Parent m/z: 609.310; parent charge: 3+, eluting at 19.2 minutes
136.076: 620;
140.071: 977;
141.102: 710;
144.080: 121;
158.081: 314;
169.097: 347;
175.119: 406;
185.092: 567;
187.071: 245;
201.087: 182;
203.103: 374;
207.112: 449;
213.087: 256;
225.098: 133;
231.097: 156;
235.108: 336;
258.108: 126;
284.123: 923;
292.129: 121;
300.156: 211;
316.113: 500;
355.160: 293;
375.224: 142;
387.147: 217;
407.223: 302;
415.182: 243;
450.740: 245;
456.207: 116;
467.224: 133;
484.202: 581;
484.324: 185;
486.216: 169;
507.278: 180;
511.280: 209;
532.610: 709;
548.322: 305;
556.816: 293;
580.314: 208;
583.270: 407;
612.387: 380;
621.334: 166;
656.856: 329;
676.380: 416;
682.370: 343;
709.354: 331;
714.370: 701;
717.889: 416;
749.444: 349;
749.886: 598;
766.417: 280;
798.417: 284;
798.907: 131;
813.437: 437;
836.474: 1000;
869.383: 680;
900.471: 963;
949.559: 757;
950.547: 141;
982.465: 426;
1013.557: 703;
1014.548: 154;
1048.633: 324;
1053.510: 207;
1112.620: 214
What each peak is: 175.119 y1; 548.322 y4; 676.380 y5; 813.437 y6; 407.223 y6++; 900.471 y7; 450.740 y7++; 1013.557 y8; 507.278 y8++; 1112.620 y9; 556.816 y9++; 621.334 y10++; 656.856 y11++; 714.370 y12++; 749.886 y13++; 798.417 y14++; 532.610 y14+++; 231.097 b2; 484.324 y4-CH4SO; 749.444 y6-CH4SO; 375.224 y6-CH4SO++; 836.474 y7-CH4SO; 949.559 y8-CH4SO; 682.370 y12-CH4SO++; 717.889 y13-CH4SO++; 766.417 y14-CH4SO++; 213.087 b2-H2O; 203.103 a2; 300.156 a3; 258.108 int(ADA); 284.123 int(PAD); 316.113 int(DAE); 355.160 int(PADA); 415.182 int(DAEV); 484.202 int(PADAE); 583.270 int(PADAEV)
Leading candidate: ETPADAEVISHQLM[Oxidation]LR
Posterior probability: 99%
Modified residues: oxidation on M14 | Formula: C77H128N22O27S | Monoisotopic mass: 1824.9040 Da | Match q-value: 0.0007 | Protein match: Proline--tRNA ligase (proS, Q8X8W2)

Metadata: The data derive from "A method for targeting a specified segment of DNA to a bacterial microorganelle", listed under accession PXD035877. The sample was prepared from Escherichia coli. Sample conditions: strain: JW0336 (Keio collection, lacI deletion); material: affinity-purified Pdu microcompartments; treatment: L-arabinose induction; dose: 0.4% L-arabinose; time: 1 h induction; medium: M9 minimal medium with 0.2% glucose; extract: SDS-PAGE gel band tryptic digest; method: nanoLC C18, solariX XR FT-ICR, HCD MS/MS. Digestion enzyme: trypsin. Fragmentation method: HCD.